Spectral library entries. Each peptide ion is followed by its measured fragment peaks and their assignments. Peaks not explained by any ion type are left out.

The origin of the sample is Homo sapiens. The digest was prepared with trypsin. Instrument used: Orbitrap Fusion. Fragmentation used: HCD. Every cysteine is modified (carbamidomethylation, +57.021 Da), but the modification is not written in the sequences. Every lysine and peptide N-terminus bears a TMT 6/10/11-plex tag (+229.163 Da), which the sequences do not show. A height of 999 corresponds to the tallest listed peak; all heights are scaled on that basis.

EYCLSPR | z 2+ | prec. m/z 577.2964
230.170: 999 whole tag
255.144: 610 y2-NH3
795.385: 608 b4
682.304: 600 b3
359.209: 345 b1
175.119: 342 y1
882.420: 269 b5
522.276: 246 b2
272.170: 230 y2
654.312: 175 a3
767.396: 173 a4
158.092: 162 y1-NH3
331.216: 152 a1
133.043: 143 imm(C(cam))
136.075: 138 imm(Y)
342.176: 119 y3-NH3
864.409: 87 b5-H2O
632.319: 74 y5
568.287: 58 precursor-H2O 2+
472.289: 58 y4
361.154: 43 int(CLS)
494.274: 40 a2
Probability correct: 99%

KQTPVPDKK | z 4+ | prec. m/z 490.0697
230.170: 999 whole tag
473.304: 575 y4 2+
376.274: 385 y1
408.770: 367 b3 2+
571.370: 296 y6 2+
506.831: 228 b5 2+
367.267: 223 y2 2+
358.245: 155 b2 2+
945.599: 135 y4
612.867: 83 b7 2+
294.217: 73 b1 2+
457.294: 72 b4 2+
486.067: 64 precursor-NH3 4+ M+1
1012.645: 51 b5
485.819: 51 precursor-NH3 4+
733.534: 46 y2
522.838: 43 y5 2+
Probability correct: 99%

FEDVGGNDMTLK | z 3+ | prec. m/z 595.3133
621.307: 999 b3
376.275: 823 y1
489.359: 620 y2
590.406: 587 y3
230.170: 429 whole tag
720.374: 320 b4
834.419: 193 b6
777.400: 189 b5
344.119: 126 int(GGND)
506.282: 112 b2
1046.460: 72 b8-NH3
349.245: 69 a1
172.071: 66 int(GN)
948.464: 65 b7
692.377: 64 a4
603.293: 63 b3-H2O
287.099: 61 int(GND)
229.092: 51 int(GGN)
230.077: 45 int(ND)
806.419: 38 a6
120.081: 30 imm(F)
Probability correct: 99%

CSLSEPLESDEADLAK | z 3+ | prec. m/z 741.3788
230.169: 999 whole tag
806.388: 687 b5
376.274: 616 y1
447.311: 520 y2
675.421: 201 y4
560.396: 195 y3
677.344: 174 b4
746.460: 146 y5
778.396: 142 a5
1016.528: 124 b7
875.513: 102 y6
788.375: 101 b5-H2O
1145.569: 88 b8
477.229: 84 b2
1077.567: 75 y8
659.337: 69 b4-H2O
649.354: 53 a4
990.531: 49 y7
562.317: 49 a3
Probability correct: 99%

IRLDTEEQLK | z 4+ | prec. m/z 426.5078
376.275: 999 y1
364.236: 379 b4 2+
479.281: 323 b6 2+
543.803: 272 b7 2+
489.359: 268 y2
230.170: 256 whole tag
414.759: 108 b5 2+
607.829: 97 b8 2+
405.754: 75 b5-H2O 2+
593.830: 63 y8-H2O 2+
534.800: 61 b7-H2O 2+
470.275: 59 b6-H2O 2+
600.392: 45 y3-NH3
599.321: 42 b8-NH3 2+
710.440: 39 b4-NH3
957.557: 36 b6
811.488: 30 b5-NH3
1086.601: 25 b7
727.464: 23 b4
482.329: 23 b2-NH3
343.253: 22 b1
595.410: 17 b3-NH3
250.180: 14 b2 2+
Probability correct: 99%